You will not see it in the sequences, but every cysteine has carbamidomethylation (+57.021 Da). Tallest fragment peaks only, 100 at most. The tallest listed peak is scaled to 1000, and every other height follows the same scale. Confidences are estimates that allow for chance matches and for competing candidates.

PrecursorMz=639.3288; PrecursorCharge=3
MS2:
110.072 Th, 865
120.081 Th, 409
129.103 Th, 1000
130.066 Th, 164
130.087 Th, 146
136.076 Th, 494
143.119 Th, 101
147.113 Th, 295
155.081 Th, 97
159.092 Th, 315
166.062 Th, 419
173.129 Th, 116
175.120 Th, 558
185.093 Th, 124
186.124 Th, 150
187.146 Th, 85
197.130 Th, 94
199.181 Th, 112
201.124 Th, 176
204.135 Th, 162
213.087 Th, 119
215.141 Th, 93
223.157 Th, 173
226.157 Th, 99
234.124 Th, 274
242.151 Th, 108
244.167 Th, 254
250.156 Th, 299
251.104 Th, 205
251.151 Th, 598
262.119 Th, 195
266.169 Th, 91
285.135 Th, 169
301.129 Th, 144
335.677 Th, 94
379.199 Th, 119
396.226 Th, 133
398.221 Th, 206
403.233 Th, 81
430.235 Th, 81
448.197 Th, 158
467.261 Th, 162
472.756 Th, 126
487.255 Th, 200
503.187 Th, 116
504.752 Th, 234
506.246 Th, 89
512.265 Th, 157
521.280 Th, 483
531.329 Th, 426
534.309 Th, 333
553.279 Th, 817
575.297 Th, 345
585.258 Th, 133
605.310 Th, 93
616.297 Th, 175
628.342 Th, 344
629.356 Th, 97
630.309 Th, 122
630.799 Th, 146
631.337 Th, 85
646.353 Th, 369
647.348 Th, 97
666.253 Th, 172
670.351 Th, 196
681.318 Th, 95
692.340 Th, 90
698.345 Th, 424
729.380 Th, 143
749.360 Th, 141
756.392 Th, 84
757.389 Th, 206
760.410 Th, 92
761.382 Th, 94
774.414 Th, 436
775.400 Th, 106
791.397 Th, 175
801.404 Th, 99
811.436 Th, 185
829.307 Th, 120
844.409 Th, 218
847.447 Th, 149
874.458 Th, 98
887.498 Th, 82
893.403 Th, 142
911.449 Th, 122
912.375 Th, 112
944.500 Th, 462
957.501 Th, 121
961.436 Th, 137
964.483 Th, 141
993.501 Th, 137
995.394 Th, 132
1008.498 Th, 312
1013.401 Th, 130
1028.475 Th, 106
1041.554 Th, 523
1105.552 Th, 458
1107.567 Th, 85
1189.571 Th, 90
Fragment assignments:
175.120  y1
911.449  y8
1008.498  y9
504.752  y9++
1105.552  y10
553.279  y10++
251.151  b2
398.221  b3
512.265  b4
698.345  b5
811.436  b6
575.297  b10++
760.410  y7-CH4SO
847.447  y8-CH4SO
944.500  y9-CH4SO
472.756  y9-CH4SO++
1041.554  y10-CH4SO
521.280  y10-CH4SO++
681.318  b5-NH3
223.157  a2
670.351  a5
448.197  internal FNW
467.261  internal PPSGK
585.258  internal HFNW
110.072  H immonium
120.081  F immonium
136.076  Y immonium
159.092  W immonium
Peptide matches:
1) IHFNWLPPSGKPM[Oxidation]GYR (almost certain)
Mass error: +4.3 ppm; Share of listed intensity explained: 43%; Backbone bonds with an ion: 9 of 15; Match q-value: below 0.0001; Species: Homo sapiens; Precursor neutral mass: 1914.965 Da; Residues whose order the peaks leave open: I1-H2, S9-G10, K11-Y15

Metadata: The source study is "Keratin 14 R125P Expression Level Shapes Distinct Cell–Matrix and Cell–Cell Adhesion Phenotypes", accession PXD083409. Species of origin: Homo sapiens. Sample details: material: integrin adhesion complexes from keratinocytes; time: 72 h culture; extract: DTBP-crosslinked integrin adhesion complex isolation, in-gel trypsin digestion. Peptides were produced with trypsin as the protease. Acquired on Q Exactive HF.